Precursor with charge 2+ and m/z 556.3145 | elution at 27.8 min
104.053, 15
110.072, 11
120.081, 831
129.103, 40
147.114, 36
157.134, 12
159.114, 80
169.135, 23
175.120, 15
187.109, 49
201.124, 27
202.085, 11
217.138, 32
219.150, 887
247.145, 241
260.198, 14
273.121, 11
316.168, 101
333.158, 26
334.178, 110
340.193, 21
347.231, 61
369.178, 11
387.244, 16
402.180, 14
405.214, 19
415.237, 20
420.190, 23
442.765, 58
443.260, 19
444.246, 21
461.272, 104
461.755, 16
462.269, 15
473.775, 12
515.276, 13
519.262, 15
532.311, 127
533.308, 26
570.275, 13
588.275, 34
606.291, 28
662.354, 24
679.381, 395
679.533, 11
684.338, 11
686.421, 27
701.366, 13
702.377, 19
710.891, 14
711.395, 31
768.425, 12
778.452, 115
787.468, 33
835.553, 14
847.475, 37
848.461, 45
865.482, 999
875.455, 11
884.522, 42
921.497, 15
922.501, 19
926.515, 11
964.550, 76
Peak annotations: 147.114 y1 +K, 260.198 y2 +L, 347.231 y3 +S, 461.272 y4 +N, 532.311 y5 +A, 679.381 y6 +F, 340.193 y6++, 778.452 y7 +V, 865.482 y8 +S, 964.550 y9 +V, 247.145 b2 +FV, 334.178 b3 +S, 129.103 y1-H2O, 443.260 y4-H2O, 444.246 y4-NH3, 662.354 y6-NH3, 847.475 y8-H2O, 848.461 y8-NH3, 473.775 y9-H2O++, 316.168 b3-H2O, 415.237 b4-H2O, 219.150 a2, 159.114 internal-VS-CO, 187.109 internal-VS, 201.124 internal-SL, 202.085 internal-NS, 273.121 internal-ANS, 333.158 internal-FAN, 405.214 internal-SVFA, 420.190 internal-FANS, 120.081 immonium F
Possible sequences:
* FVSVFANSLK | 99%
PTMs: none
Molecular formula: C53H82N12O14
Monoisotopic mass: 1110.6073 Da
Precursor error: +6.4 ppm
Matched intensity: 88%
Cleavages seen: 9 of 9
Organism: Acididesulfobacillus acetoxydans
Order not shown by the fragments: none

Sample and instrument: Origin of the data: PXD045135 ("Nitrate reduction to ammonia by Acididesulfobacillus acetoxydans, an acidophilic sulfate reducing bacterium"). The sample under study is from Acididesulfobacillus acetoxydans. Recorded for this sample: strain: DSM 29876; material: cells; medium: anoxic basal medium with glycerol and yeast extract; time: mid-exponential phase; treatment: nitrate as electron acceptor (20 mM nitrate). Enzyme used for proteolysis: trypsin. Instrument = Orbitrap Exploris 480; fragmentation = HCD.